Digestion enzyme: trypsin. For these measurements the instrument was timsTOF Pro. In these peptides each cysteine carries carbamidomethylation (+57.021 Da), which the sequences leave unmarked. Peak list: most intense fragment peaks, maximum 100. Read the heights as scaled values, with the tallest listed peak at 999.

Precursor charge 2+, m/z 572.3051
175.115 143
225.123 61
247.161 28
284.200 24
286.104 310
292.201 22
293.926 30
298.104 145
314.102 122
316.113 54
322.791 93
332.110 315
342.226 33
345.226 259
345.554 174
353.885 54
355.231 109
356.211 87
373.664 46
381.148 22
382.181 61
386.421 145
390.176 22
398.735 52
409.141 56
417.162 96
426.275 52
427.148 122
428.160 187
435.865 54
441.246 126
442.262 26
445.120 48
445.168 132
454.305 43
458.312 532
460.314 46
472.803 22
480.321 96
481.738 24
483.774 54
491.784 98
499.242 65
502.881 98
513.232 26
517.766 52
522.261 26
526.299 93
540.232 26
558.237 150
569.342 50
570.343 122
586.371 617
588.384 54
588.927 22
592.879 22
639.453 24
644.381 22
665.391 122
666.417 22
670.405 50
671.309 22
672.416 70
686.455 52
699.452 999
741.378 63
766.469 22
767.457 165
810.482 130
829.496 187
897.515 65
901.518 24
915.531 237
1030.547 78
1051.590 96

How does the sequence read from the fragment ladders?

Taking the precursor at m/z 572.3051 with its charge of 2+, we get a neutral mass of 1142.596 Da.

y ions in order from the C-terminus, measured from water plus a proton (19.018):
y? 345.226: +326.208 = an unresolved gap
y? 458.312: +113.086 = L/I
y? 586.371: +128.059 = Q
y? 699.452: +113.081 = L/I
y? 915.531: +216.079 = a gap that could be D + T, or E + S
y? 1030.547: +115.016 = D
MH+ minus the last y ion: 113.06 = A with the terminal +42.01

b ladder, starting at 1.007 for a proton, read from the N-terminus:
b? 316.113: +315.106 = a gap that could be E + W
b? 558.237: +242.124 = a gap that could be E + L/I, or K + N

Joining the ladders at b 316.113 and y 915.531: 87.03 = S
Joining the ladders at b 316.113 and y 699.452: 129.05 = E

That gives [+42.0106]-ADSELQL{326.208}; these steps do not settle the rest. L stands for leucine or isoleucine, which have the same mass.

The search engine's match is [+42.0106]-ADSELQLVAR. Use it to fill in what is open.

326.208 = VAR (calculated 326.207)
Whole peptide: calculated 1142.593 Da, measured 1142.596.

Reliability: 0.99
Labelled peaks:
284.200 int LVA
298.104 b3-H2O
316.113 b3
332.110 int DSE
345.226 y3
427.148 b4-H2O
454.305 int LQLV
458.312 y4
540.232 b5-H2O
558.237 b5
569.342 y5-NH3
586.371 y5
699.452 y6
810.482 y7-H2O
897.515 y8-H2O
915.531 y8
1030.547 y9